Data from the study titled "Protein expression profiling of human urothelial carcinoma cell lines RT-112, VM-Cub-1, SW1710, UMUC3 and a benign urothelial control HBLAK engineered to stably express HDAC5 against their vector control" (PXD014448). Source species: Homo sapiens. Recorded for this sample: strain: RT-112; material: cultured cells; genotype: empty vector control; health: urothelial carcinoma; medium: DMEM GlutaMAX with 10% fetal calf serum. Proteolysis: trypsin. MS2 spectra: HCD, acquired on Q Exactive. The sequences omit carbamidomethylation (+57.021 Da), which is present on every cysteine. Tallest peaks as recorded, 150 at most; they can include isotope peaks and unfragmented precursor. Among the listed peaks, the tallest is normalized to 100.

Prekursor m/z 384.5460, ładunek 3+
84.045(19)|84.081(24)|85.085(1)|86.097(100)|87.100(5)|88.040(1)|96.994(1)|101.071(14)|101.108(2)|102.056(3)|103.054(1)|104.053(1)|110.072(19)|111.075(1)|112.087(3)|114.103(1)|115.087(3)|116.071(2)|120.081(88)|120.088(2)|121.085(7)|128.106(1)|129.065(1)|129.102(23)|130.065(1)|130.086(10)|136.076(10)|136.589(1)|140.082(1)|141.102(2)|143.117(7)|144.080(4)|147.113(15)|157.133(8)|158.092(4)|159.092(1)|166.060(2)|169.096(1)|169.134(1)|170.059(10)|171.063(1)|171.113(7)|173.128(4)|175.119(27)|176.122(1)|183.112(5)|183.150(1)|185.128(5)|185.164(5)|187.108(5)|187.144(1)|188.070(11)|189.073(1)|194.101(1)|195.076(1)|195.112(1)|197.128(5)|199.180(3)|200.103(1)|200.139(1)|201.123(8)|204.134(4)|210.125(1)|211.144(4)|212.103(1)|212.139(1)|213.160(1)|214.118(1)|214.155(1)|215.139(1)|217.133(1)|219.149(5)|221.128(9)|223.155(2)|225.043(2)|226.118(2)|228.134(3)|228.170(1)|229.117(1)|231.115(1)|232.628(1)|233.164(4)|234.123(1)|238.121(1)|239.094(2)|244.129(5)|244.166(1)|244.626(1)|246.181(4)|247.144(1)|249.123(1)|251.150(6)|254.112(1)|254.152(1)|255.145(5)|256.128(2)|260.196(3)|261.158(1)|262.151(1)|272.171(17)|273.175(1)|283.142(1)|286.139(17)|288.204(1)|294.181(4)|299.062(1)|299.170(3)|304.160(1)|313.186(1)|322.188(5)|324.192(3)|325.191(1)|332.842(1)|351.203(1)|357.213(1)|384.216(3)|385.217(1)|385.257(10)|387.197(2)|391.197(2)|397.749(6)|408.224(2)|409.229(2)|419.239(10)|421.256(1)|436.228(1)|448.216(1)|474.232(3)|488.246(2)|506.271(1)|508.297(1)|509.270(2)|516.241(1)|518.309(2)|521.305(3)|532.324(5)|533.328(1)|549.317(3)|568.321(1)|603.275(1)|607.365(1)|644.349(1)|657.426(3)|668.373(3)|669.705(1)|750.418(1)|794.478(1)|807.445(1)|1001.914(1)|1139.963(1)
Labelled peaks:
175.119: y1
272.171: y2
136.589: y2++
419.239: y3
210.125: y3++
532.324: y4
244.129: b2
391.197: b3
158.092: y1-NH3
255.145: y2-NH3
226.118: b2-H2O
474.232: b4-H2O
603.275: b5-NH3
101.108: a1
221.128: internal FT-CO
233.164: internal LF-CO
249.123: internal FT
261.158: internal LF
84.045: Imm-Q-NH3
84.081: Imm-K-NH3
86.097: Imm-L/I
88.040: Imm-D
101.071: Imm-Q
112.087: Imm-R-NH3
120.081: Imm-F
85.085: Imm-K-NH3 isotope
87.100: Imm-L/I isotope
121.085: Imm-F isotope
176.122: y1 isotope
273.175: y2 isotope
533.328: y4 isotope
Best candidate: KDFTQLFPR, 99%
Mods: none
Elemental formula: C54H82N14O14
Monoisotopic mass: 1150.6135 Da
Mass error: +2.3 ppm
Share of listed intensity explained: 51%
Bond coverage: 6 of 8
Taxon: Homo sapiens
Neutral mass: 1150.616 Da
Residues the ladder does not order: K1-D2, T4-Q5